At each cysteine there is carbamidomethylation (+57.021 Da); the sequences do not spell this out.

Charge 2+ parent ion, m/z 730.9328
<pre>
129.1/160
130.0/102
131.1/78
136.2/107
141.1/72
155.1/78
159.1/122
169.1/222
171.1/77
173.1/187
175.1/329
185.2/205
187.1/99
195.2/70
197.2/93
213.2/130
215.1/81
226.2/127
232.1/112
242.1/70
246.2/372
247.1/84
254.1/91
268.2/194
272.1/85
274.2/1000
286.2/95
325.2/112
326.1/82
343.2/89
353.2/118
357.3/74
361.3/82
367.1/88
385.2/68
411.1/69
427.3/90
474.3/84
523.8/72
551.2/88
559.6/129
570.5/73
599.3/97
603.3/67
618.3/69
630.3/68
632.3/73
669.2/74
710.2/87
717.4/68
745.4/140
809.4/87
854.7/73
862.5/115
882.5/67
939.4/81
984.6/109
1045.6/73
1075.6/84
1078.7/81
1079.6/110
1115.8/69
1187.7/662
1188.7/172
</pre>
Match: VILPRPGEPLDVR [high]
PTMs: none | Elemental formula: C66H113N19O18 | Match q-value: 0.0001 | Protein match: Galactofuranosyltransferase GlfT2 (glfT2, A0R628) | Neutral mass: 1459.851 Da | Stretches of unproven order: V1-I2, L3-R5, P6-E8, P9-D11
Assignments: {"175.1": "y1", "274.2": "y2", "599.3": "y5", "882.5": "y8", "213.2": "b2", "862.5": "b8", "1187.7": "b11", "195.2": "b2-H2O", "185.2": "a2", "1188.7": "b11 iso1"}

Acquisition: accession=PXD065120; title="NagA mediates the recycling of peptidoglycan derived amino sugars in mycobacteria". This sample is of Mycolicibacterium smegmatis origin. The sample: material: whole cells; medium: Middlebrook 7H9; time: mid-exponential phase (OD600 0.8); genotype: wild type. The protease here was trypsin. Source instrument: Orbitrap Fusion. The fragment scans are low resolution (about ±0.5 m/z).